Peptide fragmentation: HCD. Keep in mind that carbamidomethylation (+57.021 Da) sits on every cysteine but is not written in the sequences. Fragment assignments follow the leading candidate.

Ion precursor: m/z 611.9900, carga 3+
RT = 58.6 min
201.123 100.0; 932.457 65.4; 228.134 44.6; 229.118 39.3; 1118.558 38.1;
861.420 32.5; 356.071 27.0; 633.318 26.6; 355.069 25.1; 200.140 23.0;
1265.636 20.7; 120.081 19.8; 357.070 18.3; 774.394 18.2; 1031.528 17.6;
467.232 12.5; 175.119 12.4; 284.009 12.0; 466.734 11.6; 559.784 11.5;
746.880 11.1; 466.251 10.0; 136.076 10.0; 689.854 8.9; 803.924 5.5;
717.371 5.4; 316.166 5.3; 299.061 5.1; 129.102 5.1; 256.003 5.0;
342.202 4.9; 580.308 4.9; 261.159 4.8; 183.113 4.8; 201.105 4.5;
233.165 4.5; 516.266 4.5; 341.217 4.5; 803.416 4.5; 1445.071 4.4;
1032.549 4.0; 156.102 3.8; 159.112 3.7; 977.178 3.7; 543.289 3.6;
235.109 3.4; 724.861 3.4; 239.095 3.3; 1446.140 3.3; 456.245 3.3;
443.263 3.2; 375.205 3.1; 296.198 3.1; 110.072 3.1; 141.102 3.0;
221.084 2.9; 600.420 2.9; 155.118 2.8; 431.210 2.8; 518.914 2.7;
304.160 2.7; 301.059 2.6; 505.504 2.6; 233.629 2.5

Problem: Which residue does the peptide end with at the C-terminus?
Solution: Arginine [R].

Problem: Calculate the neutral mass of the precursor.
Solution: That works out to 1832.948 Da: (m/z − 1.00728) × 3.

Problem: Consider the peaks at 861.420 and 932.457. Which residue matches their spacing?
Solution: The separation is 71.037, consistent with alanine (A) at residue mass 71.037.

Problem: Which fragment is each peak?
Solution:
175.12 y1 +R
304.16 y2 +E
580.31 y4 +LY
717.37 y5 +H
774.39 y6 +G
861.42 y7 +S
431.21 y7++
932.46 y8 +A
466.73 y8++
1031.53 y9 +V
516.27 y9++
1118.56 y10 +S
559.78 y10++
1265.64 y11 +F
633.32 y11++
689.85 y12++ +I
746.88 y13++ +N
229.12 b2 +DI
342.20 b3 +I
456.25 b4 +N
201.12 a2
200.14 int. IN-CO
228.13 int. IN
233.17 int. IF-CO
235.11 int. FS
261.16 int. IF
341.22 int. IIN
375.21 int. NIF
110.07 imm H
120.08 imm F
136.08 imm Y
467.23 y8++ isotope

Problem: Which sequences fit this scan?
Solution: DIINIFSVASGHLYER (prob. 0.99)